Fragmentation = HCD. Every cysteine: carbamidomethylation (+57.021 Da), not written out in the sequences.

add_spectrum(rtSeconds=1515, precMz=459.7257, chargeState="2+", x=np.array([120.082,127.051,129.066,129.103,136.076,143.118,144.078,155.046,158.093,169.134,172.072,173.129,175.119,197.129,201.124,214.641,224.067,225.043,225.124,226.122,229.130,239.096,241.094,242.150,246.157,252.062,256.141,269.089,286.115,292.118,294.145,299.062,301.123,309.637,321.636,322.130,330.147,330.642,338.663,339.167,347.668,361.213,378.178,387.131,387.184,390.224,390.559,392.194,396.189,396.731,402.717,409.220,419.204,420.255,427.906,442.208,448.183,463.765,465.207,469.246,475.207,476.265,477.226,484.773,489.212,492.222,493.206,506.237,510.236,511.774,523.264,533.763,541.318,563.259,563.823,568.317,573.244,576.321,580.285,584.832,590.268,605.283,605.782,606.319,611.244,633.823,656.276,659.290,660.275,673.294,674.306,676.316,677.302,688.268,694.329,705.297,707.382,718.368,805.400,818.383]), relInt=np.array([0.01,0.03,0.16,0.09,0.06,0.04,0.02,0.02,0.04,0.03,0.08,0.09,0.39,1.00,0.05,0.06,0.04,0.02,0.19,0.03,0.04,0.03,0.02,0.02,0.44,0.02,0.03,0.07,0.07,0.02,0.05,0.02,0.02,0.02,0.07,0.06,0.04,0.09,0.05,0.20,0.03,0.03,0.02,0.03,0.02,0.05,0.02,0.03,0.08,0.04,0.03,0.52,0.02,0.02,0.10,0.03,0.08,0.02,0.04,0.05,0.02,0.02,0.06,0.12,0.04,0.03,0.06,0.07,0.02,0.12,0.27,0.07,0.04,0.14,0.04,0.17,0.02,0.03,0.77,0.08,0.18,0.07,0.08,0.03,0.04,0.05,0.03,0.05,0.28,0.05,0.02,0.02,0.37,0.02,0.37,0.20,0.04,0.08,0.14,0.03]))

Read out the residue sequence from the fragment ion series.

The uncharged mass of the precursor at m/z 459.7257 (2+) is 917.437 Da.

Reading the y ions from the C-terminus, with water plus a proton (19.018) as the start:
y1 175.119: +156.101 = R
y2 246.157: +71.038 = A
y3 409.220: +163.063 = Y
y4 523.264: +114.044 = N
y5 580.285: +57.021 = G
y6 694.329: +114.044 = N
Remainder from the last y ion to MH+: 224.12 = residues not identified by this step

b ladder as read from the N-terminus, with a proton (1.007) as the base:
b 225.124: +224.117 = residues not identified by this step
b 339.167: +114.043 = N
b 396.189: +57.022 = G
b 510.236: +114.047 = N
b 673.294: +163.058 = Y
Delta (MH+ - H2O - last b): 227.14 = possibly A + R, or L/I + N, or Q + V

From these steps alone: [224.117]NGNYAR.

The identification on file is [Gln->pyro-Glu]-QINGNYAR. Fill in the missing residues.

224.117: [Gln->pyro-Glu]-QI, 224.116 by calculation
The whole peptide comes to 917.436 Da, against 917.437 measured.

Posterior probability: 99%
Peak assignments: 175.12 y1; 246.16 y2; 409.22 y3; 523.26 y4; 580.29 y5; 694.33 y6; 347.67 y6^2; 225.12 b2; 339.17 b3; 396.19 b4; 510.24 b5; 673.29 b6; 158.09 y1-NH3; 229.13 y2-NH3; 392.19 y3-NH3; 506.24 y4-NH3; 563.26 y5-NH3; 677.30 y6-NH3; 378.18 b4-H2O; 492.22 b5-H2O; 493.21 b5-NH3; 197.13 a2; 144.08 int(NG-CO); 172.07 int(NG); 286.12 int(NGN); 136.08 imm. Y